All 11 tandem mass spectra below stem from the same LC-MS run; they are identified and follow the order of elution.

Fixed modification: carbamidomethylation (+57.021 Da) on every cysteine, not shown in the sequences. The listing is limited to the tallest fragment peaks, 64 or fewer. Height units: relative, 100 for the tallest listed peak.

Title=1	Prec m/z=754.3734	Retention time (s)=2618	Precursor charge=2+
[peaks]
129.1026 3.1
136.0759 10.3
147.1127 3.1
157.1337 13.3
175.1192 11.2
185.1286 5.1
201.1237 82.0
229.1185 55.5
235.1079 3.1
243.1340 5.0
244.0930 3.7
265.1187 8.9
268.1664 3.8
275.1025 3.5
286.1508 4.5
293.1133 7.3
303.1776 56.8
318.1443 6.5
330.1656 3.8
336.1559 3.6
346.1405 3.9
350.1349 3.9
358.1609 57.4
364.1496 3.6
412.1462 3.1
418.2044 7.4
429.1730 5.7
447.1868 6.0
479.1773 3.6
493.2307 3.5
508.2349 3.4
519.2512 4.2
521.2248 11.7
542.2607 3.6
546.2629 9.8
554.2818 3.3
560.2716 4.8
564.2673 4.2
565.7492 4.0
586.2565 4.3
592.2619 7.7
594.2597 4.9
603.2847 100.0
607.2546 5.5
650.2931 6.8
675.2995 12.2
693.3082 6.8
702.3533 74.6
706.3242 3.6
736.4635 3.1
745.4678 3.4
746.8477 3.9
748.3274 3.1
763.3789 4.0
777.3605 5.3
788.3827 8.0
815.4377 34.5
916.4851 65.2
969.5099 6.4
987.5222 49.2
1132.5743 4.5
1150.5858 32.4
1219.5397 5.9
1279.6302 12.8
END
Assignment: DIEYATLVGQDQR
Confidence in the match: 0.99
Runners-up: n/a
Matched peaks:
136.08,imm Y
175.12,y1
201.12,a2
229.12,b2
235.11,int(YA)
243.13,int(IE)
244.09,int(QD)
265.12,int(EY-CO)
275.10,int(EY-H2O)
286.15,y2-NH3
293.11,int(EY)
303.18,y2
318.14,int(YAT-H2O)
330.17,a3
336.16,int(YAT)
346.14,int(EYA-H2O)
358.16,b3
364.15,int(EYA)
418.20,y3
429.17,int(GQDQ)
493.23,a4
521.22,b4
546.26,y4
564.27,a5
586.26,y5-NH3
592.26,b5
603.28,y5
675.30,b6-H2O
693.31,b6
702.35,y6
788.38,b7-H2O
815.44,y7
916.49,y8
969.51,y9-H2O
987.52,y9
1132.57,y10-H2O
1150.59,y10
1279.63,y11

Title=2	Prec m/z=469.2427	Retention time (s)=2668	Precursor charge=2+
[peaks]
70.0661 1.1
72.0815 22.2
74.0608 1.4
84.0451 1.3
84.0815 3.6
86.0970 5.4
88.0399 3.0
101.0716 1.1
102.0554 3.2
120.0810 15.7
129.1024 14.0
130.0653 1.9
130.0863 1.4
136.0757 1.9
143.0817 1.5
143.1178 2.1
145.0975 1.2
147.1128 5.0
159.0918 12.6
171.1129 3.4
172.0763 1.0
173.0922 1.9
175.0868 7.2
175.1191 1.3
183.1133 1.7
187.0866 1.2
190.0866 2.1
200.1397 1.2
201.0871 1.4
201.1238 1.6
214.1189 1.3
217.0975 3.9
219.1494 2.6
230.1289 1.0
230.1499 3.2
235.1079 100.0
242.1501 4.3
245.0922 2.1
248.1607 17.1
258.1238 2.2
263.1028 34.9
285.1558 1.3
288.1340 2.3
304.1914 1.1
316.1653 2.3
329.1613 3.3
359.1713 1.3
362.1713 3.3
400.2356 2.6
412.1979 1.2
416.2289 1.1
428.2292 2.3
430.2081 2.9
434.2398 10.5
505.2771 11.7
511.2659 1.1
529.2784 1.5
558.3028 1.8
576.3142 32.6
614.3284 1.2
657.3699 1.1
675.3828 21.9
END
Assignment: DFVAAWTK
Confidence in the match: 0.99
Runners-up: n/a
Matched peaks:
72.08,imm V
74.06,imm T
84.08,imm K-NH3
88.04,a1
120.08,imm F
129.10,y1-H2O
130.09,y1-NH3
143.08,int(AA)
143.12,int(VA-CO)
147.11,y1
159.09,imm W
171.11,int(VA)
230.13,int(AW-CO)
230.15,y2-H2O
235.11,a2
242.15,int(VAA)
245.09,b2-H2O
248.16,y2
258.12,int(AW)
263.10,b2
288.13,int(WT)
329.16,int(AAW)
359.17,int(AWT)
362.17,b3
416.23,y3-H2O
428.23,int(VAAW)
430.21,int(AAWT)
434.24,y3
505.28,y4
558.30,y5-H2O
576.31,y5
657.37,y6-H2O
675.38,y6

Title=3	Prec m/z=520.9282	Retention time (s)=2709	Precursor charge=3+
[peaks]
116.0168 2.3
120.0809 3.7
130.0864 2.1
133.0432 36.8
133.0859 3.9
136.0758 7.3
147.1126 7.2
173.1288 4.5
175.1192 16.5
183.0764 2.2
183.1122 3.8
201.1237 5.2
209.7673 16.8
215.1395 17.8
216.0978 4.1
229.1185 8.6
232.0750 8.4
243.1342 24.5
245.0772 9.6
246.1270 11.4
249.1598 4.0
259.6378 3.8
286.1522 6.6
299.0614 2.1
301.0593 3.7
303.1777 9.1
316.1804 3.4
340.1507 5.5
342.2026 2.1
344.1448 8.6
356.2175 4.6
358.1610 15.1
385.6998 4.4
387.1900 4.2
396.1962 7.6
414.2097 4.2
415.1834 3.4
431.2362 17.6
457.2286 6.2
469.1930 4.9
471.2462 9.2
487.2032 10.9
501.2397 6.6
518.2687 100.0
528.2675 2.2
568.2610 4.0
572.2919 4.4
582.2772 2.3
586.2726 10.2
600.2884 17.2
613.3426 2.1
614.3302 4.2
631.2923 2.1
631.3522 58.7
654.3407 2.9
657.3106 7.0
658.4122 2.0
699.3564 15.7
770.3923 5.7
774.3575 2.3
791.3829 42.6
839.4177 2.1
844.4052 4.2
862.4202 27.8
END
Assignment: IELDEVACLSQQR
Confidence in the match: 0.99
Runners-up: n/a
Matched peaks:
133.04,imm C(cam)
173.13,int(LS-CO)
175.12,y1
183.11,int(LS-H2O)
201.12,int(LS)
215.14,a2
216.10,int(SQ)
229.12,int(LD)
232.08,int(AC)
243.13,b2
245.08,int(DE)
259.64,y4^2
286.15,y2-NH3
303.18,y2
316.18,y5^2
340.15,int(ELD-H2O)
344.14,int(DEV)
356.22,b3
358.16,int(ELD)
387.19,y6-H2O^2
396.20,y6^2
414.21,y3-NH3
415.18,int(DEVA)
431.24,y3
457.23,int(LDEV)
471.25,b4
487.20,int(ELDE)
501.24,y4-NH3
518.27,y4
572.29,a5
582.28,b5-H2O
600.29,b5
613.34,y5-H2O
614.33,y5-NH3
631.35,y5
699.36,b6
770.39,b7
774.36,y6-NH3
791.38,y6
844.41,y7-H2O
862.42,y7

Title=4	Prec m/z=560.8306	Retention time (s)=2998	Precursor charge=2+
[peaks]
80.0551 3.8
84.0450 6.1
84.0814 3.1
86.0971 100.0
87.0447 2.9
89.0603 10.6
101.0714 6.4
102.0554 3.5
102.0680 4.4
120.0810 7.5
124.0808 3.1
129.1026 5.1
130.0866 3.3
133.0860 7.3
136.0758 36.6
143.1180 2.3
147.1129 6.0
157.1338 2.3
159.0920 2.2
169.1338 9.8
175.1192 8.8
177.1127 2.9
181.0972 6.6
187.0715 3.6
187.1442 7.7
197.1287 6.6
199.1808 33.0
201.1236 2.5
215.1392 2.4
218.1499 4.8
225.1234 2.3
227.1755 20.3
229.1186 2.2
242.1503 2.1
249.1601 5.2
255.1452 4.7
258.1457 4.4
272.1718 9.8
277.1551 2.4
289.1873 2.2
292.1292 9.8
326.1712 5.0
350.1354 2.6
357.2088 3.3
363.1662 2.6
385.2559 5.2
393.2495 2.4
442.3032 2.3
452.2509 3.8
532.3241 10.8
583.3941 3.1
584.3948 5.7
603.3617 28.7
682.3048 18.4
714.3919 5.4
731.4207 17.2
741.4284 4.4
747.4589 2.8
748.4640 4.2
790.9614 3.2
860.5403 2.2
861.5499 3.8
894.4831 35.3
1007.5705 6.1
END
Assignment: ILYQAFLPR
Confidence in the match: 0.99
Runners-up: n/a
Matched peaks:
84.05,imm Q-NH3
86.10,imm L/I
101.07,imm Q
120.08,imm F
136.08,imm Y
175.12,y1
199.18,a2
227.18,b2
249.16,int(LY-CO)
255.15,y2-NH3
272.17,y2
277.16,int(LY)
292.13,int(YQ)
363.17,int(YQA)
385.26,y3
532.32,y4
603.36,y5
714.39,y6-NH3
731.42,y6
894.48,y7
1007.57,y8

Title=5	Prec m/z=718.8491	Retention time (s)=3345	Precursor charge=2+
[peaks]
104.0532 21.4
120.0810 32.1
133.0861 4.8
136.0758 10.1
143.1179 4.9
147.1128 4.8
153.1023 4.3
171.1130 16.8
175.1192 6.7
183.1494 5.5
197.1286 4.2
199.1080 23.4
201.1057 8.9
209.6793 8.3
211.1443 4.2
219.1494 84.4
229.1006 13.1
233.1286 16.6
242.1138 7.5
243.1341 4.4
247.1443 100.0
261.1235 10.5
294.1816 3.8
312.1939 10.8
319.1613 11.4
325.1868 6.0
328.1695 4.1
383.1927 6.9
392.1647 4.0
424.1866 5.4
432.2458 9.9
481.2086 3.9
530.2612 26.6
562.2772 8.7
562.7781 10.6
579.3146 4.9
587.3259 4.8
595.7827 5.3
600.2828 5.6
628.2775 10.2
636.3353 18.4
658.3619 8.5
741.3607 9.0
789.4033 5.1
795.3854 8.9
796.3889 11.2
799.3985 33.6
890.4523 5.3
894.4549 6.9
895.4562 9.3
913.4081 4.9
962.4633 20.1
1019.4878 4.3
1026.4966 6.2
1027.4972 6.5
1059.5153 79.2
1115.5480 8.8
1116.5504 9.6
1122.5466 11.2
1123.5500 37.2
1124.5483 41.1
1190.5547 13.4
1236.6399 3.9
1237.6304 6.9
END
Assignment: VFMPYYGFIGDK
Confidence in the match: 0.99
Runners-up: n/a
Matched peaks:
104.05,imm M
120.08,imm F
136.08,imm Y
143.12,int(IG-CO)
147.11,y1
171.11,int(IG)
201.11,int(MP-CO)
219.15,a2
229.10,int(MP)
233.13,int(PY-CO)
247.14,b2
261.12,int(PY)
319.16,y3
392.16,int(MPY)
424.19,int(PYY)
432.25,y4
481.21,int(PYYG)
530.26,y9^2
579.31,y5
595.78,y10^2
628.28,int(PYYGF)
636.34,y6
741.36,int(PYYGFI)
799.40,y7
962.46,y8
1059.52,y9
1190.55,y10

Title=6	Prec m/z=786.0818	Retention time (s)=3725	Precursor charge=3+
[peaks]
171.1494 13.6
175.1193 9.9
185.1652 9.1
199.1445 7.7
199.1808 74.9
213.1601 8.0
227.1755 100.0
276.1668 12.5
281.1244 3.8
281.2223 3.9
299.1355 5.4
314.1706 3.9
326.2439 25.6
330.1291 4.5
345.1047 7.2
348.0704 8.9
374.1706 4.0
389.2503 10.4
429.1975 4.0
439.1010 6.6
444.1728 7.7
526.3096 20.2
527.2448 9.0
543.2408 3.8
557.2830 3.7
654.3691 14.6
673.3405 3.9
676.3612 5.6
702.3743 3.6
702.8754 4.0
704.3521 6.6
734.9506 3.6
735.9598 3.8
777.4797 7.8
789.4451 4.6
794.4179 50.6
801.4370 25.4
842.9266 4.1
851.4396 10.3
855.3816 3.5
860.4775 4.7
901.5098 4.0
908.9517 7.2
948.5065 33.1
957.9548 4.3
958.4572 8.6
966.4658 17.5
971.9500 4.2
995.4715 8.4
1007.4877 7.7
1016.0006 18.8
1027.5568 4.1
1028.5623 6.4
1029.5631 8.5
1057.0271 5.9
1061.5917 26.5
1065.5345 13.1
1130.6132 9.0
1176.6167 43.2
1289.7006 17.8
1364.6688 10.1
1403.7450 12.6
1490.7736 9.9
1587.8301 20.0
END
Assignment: ILVVDDNPSNLDLFFQHLTR
Confidence in the match: 0.99
Runners-up: n/a
Matched peaks:
171.15,int(VV-CO)
175.12,y1
185.17,int(LV-CO)
199.14,int(VV)
199.18,a2
213.16,int(LV)
227.18,b2
276.17,y2
281.12,int(NPS-H2O)
299.14,int(NPS)
314.17,int(VVD)
326.24,b3
330.13,int(VDD)
345.10,int(DDN)
389.25,y3
429.20,int(VVDD)
444.17,int(VDDN)
526.31,y4
527.24,int(PSNLD)
654.37,y5
702.37,y11^2
702.88,y11^2+i
794.42,y13^2
801.44,y6
842.93,y14-NH3^2
851.44,y14^2
908.95,y15^2
948.51,y7
957.95,y16-NH3^2
958.46,y16-NH3^2+i
966.47,y16^2
1007.49,y17-NH3^2
1016.00,y17^2
1057.03,y18-NH3^2
1061.59,y8
1065.53,y18^2
1176.62,y9
1289.70,y10
1403.75,y11
1490.77,y12
1587.83,y13

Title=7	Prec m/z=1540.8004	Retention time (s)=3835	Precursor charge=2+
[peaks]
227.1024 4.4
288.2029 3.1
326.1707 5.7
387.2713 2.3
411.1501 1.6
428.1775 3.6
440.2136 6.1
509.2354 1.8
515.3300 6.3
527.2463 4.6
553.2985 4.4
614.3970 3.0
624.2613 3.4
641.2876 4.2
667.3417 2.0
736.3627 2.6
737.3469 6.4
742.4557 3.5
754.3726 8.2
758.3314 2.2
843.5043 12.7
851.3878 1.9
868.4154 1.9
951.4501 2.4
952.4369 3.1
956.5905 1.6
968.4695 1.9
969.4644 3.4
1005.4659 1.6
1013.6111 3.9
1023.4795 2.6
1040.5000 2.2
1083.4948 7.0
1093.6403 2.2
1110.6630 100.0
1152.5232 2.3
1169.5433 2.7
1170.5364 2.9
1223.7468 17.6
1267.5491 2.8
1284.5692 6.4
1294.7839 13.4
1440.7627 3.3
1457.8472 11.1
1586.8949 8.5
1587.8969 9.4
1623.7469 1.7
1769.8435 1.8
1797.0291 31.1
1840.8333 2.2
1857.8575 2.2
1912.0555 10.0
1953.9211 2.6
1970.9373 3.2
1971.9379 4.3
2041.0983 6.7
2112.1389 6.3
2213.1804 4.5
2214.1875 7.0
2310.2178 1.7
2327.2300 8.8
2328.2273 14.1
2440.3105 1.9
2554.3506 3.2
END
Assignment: NSPEVNINTAEDPIEYALPGITQVQVIR
Confidence in the match: 0.99
Runners-up: n/a
Matched peaks:
227.10,int(PE)
288.20,y2
326.17,int(PEV)
387.27,y3
411.15,b4-NH3
428.18,b4
440.21,int(PEVN)
509.24,b5-H2O
515.33,y4
527.25,b5
553.30,int(PEVNI)
614.40,y5
624.26,b6-NH3
641.29,b6
667.34,int(PEVNIN)
736.36,b7-H2O
737.35,b7-NH3
742.46,y6
754.37,b7
843.50,y7
851.39,b8-NH3
868.42,b8
951.45,b9-H2O
952.44,b9-NH3
956.59,y8
969.46,b9
1013.61,y9
1023.48,b10-NH3
1040.50,b10
1093.64,y10-NH3
1110.66,y10
1152.52,b11-NH3
1169.54,b11
1170.54,b11+i
1223.75,y11
1267.55,b12-NH3
1284.57,b12
1294.78,y12
1457.85,y13
1586.89,y14
1587.90,y14+i
1623.75,b15
1797.03,y16
1840.83,b17-NH3
1857.86,b17
1912.06,y17
1953.92,b18-NH3
1970.94,b18
1971.94,b18+i
2041.10,y18
2112.14,y19
2213.18,y20
2214.19,y20+i
2327.23,y21
2328.23,y21+i
2440.31,y22
2554.35,y23

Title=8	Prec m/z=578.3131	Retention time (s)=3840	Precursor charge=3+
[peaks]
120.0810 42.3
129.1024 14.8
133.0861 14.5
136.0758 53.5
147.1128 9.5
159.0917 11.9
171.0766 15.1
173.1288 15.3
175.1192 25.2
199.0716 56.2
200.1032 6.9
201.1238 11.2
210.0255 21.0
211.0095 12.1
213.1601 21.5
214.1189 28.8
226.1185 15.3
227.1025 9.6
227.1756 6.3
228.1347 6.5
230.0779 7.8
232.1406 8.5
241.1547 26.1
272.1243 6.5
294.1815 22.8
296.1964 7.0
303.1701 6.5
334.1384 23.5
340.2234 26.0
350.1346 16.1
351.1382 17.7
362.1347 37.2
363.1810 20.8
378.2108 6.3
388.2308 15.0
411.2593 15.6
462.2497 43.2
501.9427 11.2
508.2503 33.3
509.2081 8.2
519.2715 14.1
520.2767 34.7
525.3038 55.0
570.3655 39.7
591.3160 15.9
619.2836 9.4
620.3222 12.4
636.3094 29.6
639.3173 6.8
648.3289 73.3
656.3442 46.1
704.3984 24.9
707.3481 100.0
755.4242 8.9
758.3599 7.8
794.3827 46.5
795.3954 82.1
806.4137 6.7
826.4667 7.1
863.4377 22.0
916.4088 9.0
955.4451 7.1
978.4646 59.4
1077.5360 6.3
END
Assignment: VNISLLDALSSTMVNR
Confidence in the match: 0.99
Runners-up: n/a
Matched peaks:
175.12,y1
214.12,b2
388.23,y3
519.27,y4
620.32,y5
707.35,y6
755.42,b7
794.38,y7
826.47,b8

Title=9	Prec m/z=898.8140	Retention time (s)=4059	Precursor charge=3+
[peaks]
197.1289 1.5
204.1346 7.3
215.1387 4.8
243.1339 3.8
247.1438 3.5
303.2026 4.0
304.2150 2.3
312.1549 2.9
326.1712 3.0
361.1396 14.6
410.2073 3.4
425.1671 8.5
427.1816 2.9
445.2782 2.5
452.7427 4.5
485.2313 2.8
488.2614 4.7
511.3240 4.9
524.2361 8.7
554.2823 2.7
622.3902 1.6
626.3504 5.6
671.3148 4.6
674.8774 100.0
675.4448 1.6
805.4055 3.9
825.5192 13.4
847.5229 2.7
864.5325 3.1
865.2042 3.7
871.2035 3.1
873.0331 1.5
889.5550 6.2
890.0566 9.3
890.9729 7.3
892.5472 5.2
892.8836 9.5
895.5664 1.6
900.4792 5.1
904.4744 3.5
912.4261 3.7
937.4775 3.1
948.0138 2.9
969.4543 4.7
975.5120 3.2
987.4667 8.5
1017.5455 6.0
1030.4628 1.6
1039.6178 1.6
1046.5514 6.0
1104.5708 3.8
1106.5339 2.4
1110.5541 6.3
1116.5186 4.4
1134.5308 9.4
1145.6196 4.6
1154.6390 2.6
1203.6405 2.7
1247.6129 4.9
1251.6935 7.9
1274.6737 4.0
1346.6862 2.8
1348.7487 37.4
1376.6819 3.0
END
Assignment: EIVETEQTGFLVPPDDVPALVAAVGK
Confidence in the match: 0.90
Runners-up: n/a
Matched peaks:
197.13,int(VP)
204.13,y2
215.14,a2
243.13,b2
303.20,y3
312.15,int(DVP)
425.17,int(PPDD)
427.18,int(PDDV)
445.28,y5
524.24,int(PPDDV)
554.28,b5-H2O
626.35,y13^2
674.88,y14^2
825.52,y9
912.43,b8-H2O
969.45,b9-H2O
987.47,b9
1039.62,y11
1106.53,a10
1116.52,b10-H2O
1134.53,b10
1154.64,y12
1247.61,b11
1251.69,y13
1274.67,y25-NH3^2
1346.69,b12
1348.75,y14

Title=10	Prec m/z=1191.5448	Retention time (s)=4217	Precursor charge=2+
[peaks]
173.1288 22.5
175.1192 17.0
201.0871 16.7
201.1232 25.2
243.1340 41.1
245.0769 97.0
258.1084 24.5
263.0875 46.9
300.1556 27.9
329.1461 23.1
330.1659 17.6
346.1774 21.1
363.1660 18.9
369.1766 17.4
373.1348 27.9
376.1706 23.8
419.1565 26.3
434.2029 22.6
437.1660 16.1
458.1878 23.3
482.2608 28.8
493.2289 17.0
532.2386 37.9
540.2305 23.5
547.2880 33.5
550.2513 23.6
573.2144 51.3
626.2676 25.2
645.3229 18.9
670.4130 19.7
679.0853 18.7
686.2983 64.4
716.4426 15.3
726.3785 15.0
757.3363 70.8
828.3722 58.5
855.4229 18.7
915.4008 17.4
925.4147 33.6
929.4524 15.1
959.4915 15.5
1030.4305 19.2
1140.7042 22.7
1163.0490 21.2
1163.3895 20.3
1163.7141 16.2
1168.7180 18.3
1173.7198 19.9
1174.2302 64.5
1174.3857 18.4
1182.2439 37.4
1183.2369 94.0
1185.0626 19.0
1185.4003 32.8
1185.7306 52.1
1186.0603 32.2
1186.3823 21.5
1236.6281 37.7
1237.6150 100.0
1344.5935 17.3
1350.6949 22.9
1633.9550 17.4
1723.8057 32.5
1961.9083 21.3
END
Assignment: AEQEDIAASDINSILGEYSIED
Confidence in the match: 0.99
Runners-up: n/a
Matched peaks:
201.09,b2
245.08,y2-H2O
263.09,y2
300.16,int(DIA)
329.15,b3
330.17,int(SIE)
373.13,int(QED)
376.17,y3
437.17,int(GEYS)
458.19,b4
493.23,int(EYSI)
573.21,b5
626.27,y5
686.30,b6
757.34,b7
828.37,b8
915.40,b9
925.41,y8
1030.43,b10
1344.59,b13

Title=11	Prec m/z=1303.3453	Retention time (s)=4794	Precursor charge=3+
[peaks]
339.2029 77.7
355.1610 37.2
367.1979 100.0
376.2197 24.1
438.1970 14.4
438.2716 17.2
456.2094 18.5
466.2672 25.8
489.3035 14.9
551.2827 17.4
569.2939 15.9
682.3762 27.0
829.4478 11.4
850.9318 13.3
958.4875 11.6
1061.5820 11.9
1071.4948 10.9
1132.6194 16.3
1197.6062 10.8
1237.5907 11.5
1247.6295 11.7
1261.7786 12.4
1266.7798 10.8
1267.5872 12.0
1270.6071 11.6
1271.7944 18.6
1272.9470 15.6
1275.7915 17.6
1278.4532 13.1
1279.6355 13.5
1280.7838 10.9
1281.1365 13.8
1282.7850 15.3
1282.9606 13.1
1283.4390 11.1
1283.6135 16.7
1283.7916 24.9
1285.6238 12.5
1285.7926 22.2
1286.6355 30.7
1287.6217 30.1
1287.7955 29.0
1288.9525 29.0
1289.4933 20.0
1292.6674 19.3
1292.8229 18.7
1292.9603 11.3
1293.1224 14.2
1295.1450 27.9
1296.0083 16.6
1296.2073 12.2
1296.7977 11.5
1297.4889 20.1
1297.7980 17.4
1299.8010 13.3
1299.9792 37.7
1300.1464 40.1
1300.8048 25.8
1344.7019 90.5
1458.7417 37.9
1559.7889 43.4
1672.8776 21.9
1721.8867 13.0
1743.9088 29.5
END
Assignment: (pyro)-QVGVVPQETLLFEGTVQENIALTNPDATTEQIISAAK
Confidence in the match: 0.90
Runners-up: n/a
Matched peaks:
339.20,a4
355.16,int(PQE)
367.20,b4
376.22,y4
438.27,a5
456.21,int(PQET)
466.27,b5
489.30,y5
569.29,int(PQETL)
682.38,int(PQETLL)
1061.58,y10
1132.62,y11
1344.70,y13
1458.74,y14
1559.79,y15
1672.88,y16
1721.89,y32^2
1743.91,y17

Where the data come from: Biological source: Synechocystis sp. PCC 6803 substr. GT-I. Recorded for this sample: strain: PCC 6803 substrain GT-I; material: cells; medium: BG-11; setting: turbidostat photobioreactor, artificial day-night light regime, 7% CO2. Proteolysis: trypsin. The spectra come from Q Exactive HF, and fragmentation was by HCD.